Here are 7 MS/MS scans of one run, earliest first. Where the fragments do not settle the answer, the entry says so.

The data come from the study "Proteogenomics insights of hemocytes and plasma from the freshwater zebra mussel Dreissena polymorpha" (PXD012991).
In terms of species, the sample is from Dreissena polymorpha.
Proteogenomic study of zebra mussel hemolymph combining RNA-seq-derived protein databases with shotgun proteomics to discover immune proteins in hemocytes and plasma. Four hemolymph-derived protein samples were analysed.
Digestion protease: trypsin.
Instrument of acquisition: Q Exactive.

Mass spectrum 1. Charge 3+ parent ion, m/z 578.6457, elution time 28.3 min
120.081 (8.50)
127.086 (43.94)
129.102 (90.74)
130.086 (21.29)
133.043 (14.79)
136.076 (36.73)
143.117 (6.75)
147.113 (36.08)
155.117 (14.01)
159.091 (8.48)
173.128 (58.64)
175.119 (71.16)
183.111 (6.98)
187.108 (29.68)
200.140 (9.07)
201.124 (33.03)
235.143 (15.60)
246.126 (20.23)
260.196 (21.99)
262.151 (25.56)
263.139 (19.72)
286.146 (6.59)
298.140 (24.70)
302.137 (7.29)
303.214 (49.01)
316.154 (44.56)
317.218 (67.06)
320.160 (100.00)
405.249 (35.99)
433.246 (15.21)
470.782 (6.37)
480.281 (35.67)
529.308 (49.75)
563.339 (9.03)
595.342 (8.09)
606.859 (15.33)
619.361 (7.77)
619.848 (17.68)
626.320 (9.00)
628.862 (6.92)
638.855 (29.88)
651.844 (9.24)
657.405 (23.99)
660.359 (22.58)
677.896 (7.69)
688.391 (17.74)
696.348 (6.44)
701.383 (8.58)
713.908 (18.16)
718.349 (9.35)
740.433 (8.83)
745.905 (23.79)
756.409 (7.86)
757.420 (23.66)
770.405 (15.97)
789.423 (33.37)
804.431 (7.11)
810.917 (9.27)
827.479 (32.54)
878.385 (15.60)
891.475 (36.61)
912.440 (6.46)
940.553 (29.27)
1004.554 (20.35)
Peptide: [Carbamyl]-LSDVSGKLSM[Oxidation]KPEKR
P(correct): 45%
Other possibilities: LSDVSGK[Carbamyl]LSM[Oxidation]KPEKR [20%]
Peak annotations (best match): a1 (129.102), y1 (175.119), y4 (529.308), y2 (303.214), y7 (891.475), y14++ (789.423), y7-CH4SO (827.479), y11++ (638.855), y8-CH4SO (940.553), y5 (657.405), y13++ (745.905), y14-CH4SO++ (757.420), y8 (1004.554), y13-CH4SO++ (713.908), y12++ (688.391), y11-CH4SO++ (606.859), b12++ (651.844), y10-CH4SO++ (563.339), y10++ (595.342), SDV internal (302.137), y6 (804.431)

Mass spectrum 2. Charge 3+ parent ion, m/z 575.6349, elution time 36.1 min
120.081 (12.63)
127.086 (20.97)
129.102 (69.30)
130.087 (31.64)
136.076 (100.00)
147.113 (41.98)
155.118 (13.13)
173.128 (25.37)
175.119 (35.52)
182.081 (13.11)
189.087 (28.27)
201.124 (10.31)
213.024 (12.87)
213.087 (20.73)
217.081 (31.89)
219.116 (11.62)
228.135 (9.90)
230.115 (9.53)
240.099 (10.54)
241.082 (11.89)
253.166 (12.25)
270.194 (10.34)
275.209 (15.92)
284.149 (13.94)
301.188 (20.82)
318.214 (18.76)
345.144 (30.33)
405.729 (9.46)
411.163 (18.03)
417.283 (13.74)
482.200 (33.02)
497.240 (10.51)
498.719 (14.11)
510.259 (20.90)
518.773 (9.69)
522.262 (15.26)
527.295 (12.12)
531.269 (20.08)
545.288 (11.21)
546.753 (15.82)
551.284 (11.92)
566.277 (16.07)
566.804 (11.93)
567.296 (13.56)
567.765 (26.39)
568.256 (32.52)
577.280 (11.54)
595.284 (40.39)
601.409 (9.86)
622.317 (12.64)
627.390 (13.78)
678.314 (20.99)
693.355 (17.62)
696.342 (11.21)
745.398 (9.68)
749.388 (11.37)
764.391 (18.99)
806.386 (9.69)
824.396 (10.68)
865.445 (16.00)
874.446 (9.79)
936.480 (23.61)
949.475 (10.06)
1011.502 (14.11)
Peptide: TGHDALTQEQNLVK[Carbamyl]K
P(correct): 90%
Theoretical neutral mass: 1723.8853 Da | Bonds covered: 7 of 14 | Protein match: Uncharacterized protein (DPMN_088340, A0A9D4QX75) | Residues: 890-904
Peak annotations: y1-H2O (129.102), y1 (147.113), b6 (595.284), b5 (482.200), y1-NH3 (130.087), y2-NH3 (301.188), y2 (318.214), b4 (411.163), y3 (417.283), b8 (824.396), b8-H2O (806.386)

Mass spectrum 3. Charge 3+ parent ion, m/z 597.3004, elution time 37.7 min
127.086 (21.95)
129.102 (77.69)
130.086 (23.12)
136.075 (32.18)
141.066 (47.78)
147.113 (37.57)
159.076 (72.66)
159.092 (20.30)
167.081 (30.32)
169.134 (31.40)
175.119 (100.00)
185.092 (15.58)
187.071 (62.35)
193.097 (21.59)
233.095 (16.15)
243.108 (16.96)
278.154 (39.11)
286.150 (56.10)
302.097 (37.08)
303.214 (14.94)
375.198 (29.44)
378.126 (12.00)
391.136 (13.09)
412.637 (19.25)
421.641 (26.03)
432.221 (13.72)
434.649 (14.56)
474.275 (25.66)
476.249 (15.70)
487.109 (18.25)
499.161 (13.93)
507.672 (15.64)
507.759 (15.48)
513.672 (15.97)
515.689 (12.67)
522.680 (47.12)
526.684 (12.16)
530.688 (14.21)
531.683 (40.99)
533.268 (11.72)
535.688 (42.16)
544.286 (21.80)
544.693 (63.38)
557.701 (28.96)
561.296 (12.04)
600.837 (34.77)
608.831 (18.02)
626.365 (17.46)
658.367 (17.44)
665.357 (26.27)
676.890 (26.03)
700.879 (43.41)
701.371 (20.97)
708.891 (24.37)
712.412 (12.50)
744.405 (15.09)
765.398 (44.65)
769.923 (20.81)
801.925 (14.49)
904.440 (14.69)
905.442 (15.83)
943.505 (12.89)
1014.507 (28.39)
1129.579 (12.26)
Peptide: GEDATVTRPAVAM[Oxidation]PVMK with an M+1 precursor
P(correct): 90%
Theoretical neutral mass: 1787.8910 Da | Bonds covered: 8 of 16 | Protein match: methylmalonate-semialdehyde dehydrogenase (CoA acylating) (DPMN_094828, A0A9D4L5R8) | Residues: 506-522
Peak annotations: y1-H2O (129.102), a2 (159.076), b2 (187.071), y2 (278.154), y1 (147.113), b3 (302.097), y13-CH4SO++ (676.890), y4 (474.275), y13++ (708.891), y1-NH3 (130.086), y15-CH4SO++ (769.923), y11++ (608.831), y12-CH4SO++ (626.365), y12++ (658.367), y14++ (744.405), y15++ (801.925), y14-CH4SO++ (712.412)

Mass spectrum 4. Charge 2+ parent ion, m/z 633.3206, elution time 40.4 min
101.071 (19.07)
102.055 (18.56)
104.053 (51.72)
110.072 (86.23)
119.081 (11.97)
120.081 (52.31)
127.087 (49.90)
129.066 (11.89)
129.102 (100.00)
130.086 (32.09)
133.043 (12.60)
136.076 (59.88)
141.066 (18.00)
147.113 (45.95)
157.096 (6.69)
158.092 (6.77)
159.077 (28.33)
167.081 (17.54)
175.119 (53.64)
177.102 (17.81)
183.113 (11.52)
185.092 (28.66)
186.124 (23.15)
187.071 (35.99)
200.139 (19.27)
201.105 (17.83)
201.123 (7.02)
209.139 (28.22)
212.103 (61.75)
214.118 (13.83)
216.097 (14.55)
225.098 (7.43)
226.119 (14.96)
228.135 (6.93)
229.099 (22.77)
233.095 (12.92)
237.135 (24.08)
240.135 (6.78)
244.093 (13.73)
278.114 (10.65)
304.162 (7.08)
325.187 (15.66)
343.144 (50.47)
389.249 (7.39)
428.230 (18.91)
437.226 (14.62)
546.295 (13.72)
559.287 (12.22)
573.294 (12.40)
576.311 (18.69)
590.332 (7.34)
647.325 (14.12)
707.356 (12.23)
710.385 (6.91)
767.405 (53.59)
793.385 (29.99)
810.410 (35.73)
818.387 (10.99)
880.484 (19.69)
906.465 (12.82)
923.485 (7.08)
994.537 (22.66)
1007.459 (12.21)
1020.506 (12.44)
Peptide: MPNIGYGTNK[Carbamyl]K
P(correct): 45%
Other possibilities: [Carbamyl]-MPNIGYGTNKK [10%]
Peak annotations (best match): y1-H2O (129.102), imm Y (136.076), imm M (104.053), b3 (343.144), y1 (147.113), y7 (810.410), y1-NH3 (130.086), y7-NH3 (793.385), b2 (229.099), a2 (201.105), PNI internal (325.187), y8-NH3 (906.465), y9-NH3 (1020.506), y5-NH3 (573.294), y10-NH3++ (559.287), GYG internal (278.114), y5 (590.332), y8 (923.485)

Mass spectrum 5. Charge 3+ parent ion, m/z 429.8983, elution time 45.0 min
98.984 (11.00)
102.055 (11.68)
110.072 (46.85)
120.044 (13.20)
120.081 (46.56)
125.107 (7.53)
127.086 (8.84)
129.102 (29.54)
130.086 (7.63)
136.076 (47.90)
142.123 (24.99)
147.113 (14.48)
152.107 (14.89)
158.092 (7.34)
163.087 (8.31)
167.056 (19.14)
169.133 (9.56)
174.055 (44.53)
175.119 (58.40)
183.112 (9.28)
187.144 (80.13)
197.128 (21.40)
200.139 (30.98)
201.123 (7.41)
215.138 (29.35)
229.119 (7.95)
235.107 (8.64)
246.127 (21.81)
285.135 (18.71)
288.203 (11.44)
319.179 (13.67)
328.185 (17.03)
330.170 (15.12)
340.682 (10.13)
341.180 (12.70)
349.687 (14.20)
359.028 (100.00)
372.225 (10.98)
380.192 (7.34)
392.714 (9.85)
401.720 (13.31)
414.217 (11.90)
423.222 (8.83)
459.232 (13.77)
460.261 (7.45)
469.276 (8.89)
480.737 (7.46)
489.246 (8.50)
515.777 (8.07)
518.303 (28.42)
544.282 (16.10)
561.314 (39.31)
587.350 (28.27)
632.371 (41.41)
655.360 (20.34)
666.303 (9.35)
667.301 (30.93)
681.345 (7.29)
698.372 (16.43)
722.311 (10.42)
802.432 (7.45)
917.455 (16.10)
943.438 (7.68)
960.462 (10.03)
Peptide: LTLDFHTNK[Carbamyl]R
P(correct): 90%
Theoretical neutral mass: 1286.6731 Da | Bonds covered: 7 of 9 | Protein match: Small ribosomal subunit protein eS17 (DPMN_113043, A0A9D4QQB1) | Residues: 24-33
Peak annotations: a2 (187.144), y1 (175.119), imm H (110.072), imm F (120.081), y4 (561.314), b2 (215.138), b2-H2O (197.128), y5 (698.372), y4-NH3 (544.282), y5++ (349.687), y6-H2O++ (414.217), y5-H2O++ (340.682), y7 (960.462), y6++ (423.222), y7-NH3 (943.438), y7++ (480.737), y3 (460.261), y1-NH3 (158.092), y5-NH3 (681.345)

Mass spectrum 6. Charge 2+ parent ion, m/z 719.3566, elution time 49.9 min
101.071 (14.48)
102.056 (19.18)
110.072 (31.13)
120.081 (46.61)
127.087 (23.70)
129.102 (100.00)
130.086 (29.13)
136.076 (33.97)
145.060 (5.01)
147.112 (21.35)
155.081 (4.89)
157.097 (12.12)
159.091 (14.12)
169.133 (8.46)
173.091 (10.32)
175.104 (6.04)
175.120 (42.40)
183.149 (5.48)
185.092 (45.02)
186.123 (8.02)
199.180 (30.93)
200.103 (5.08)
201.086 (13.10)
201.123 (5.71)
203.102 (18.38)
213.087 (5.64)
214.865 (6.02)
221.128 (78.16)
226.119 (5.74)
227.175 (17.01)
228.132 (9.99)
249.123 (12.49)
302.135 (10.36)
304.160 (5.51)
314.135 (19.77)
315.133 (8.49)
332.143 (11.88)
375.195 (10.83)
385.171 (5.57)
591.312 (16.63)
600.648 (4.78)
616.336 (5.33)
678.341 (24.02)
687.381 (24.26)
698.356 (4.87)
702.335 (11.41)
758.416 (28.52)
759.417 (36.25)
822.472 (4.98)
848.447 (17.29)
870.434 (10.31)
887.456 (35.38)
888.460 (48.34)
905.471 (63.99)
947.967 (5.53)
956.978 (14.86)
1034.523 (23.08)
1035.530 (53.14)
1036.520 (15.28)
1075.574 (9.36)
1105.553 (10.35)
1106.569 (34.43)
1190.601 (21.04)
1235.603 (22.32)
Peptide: TTEAFEAAQIAER with an M+1 precursor
P(correct): 99%
Theoretical neutral mass: 1435.6943 Da | Bonds covered: 10 of 12 | Protein match: Myosin heavy chain (DPMN_182601, A0A9D4I5J7) | Residues: 1662-1674
Peak annotations: y9 13C (1035.530), y8 13C (888.460), imm F (120.081), b2-H2O (185.092), y1 (175.120), y7 13C (759.417), y8 (887.456), y7 (758.416), y6 (687.381), y9 (1034.523), b3-H2O (314.135), imm E (102.056), b2 (203.102), imm Q (101.071), b3 (332.143), y3 (375.195), TEA internal (302.135), y10 (1105.553), y8-NH3 (870.434), b4-H2O (385.171), y2 (304.160), y5 (616.336)

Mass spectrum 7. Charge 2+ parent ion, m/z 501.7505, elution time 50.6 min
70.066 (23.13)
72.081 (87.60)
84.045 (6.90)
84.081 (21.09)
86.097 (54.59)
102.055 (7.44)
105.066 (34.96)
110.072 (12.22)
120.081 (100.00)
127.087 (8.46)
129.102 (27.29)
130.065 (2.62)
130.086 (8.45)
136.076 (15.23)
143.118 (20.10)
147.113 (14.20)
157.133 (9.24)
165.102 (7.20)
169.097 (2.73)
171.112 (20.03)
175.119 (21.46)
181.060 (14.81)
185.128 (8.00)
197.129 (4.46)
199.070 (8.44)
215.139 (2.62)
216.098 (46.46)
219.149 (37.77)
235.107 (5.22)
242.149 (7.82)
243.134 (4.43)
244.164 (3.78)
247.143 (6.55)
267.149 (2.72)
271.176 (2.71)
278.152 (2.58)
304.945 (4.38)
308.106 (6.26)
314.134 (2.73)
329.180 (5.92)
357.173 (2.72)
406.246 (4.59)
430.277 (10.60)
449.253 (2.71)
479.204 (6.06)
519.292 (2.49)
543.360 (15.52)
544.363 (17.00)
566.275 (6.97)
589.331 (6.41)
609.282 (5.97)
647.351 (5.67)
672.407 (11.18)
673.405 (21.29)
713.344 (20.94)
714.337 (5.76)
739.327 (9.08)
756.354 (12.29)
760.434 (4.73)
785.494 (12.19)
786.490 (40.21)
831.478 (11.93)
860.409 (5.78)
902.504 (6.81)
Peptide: VFFC[Carbamidomethyl]K[Carbamyl]MK
P(correct): 70%
Other possibilities: [Carbamyl]-VFFC[Carbamidomethyl]KMK [5%]
Peak annotations (best match): imm F (120.081), imm V (72.081), a2 (219.149), y1-H2O (129.102), imm K-NH3 (84.081), y1 (147.113), y5 (756.354), y5-NH3 (739.327), y1-NH3 (130.086), b2 (247.143), FC[Carbamidomethyl]K[Carbamyl] internal (479.204), y4 (609.282), y3 (449.253), y2 (278.152)